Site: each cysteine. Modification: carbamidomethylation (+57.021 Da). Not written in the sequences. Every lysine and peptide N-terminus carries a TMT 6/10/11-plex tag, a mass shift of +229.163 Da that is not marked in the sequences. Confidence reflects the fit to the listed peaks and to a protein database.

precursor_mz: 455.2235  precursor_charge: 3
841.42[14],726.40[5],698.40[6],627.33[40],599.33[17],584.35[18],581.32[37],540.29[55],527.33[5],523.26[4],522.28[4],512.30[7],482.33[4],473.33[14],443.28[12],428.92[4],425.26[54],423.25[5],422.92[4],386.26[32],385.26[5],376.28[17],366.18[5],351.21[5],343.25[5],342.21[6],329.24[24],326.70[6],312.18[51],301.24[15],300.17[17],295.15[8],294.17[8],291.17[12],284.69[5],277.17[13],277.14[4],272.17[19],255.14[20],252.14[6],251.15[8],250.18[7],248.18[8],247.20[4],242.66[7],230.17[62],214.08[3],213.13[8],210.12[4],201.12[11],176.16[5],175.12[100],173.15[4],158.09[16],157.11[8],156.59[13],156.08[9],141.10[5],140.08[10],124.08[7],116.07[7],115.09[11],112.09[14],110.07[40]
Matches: none found
Neutral mass: 1362.649 Da

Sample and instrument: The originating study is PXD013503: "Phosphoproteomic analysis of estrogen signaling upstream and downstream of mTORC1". Derived from Homo sapiens. The sample: strain: MCF-7; material: cells; mixed conditions: estrogen; estrogen plus rapamycin. The mass spectrometer was Q Exactive.